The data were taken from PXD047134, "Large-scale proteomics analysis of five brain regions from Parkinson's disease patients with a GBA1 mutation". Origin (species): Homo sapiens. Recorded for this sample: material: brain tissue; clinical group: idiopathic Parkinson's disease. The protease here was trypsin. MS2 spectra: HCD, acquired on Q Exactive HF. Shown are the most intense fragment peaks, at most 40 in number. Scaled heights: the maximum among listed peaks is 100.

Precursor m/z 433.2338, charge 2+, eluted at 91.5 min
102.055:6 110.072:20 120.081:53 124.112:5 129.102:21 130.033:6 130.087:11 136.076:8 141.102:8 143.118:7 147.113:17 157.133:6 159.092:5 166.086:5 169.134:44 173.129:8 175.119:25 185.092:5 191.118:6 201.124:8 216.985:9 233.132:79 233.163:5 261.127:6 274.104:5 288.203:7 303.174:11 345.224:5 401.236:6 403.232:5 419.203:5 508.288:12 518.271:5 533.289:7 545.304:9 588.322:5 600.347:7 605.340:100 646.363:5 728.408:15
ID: M(ox)LPSFVR - 90%
Monoisotopic mass: 864.4528 Da; Mass error: +0.3 ppm; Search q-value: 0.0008; Source protein: Hexokinase-1 (HK1, P19367); Residues: 511-517; Species: Homo sapiens; Measured neutral mass: 864.453 Da; Order not fixed by the main ion series: M1-L2, S4-V6
Matched peaks:
120.081,Imm-F
175.119,y1
185.092,internal PS
233.132,a2
261.127,b2
303.174,y5++
401.236,prec-CH4SO++
508.288,y4
605.340,y5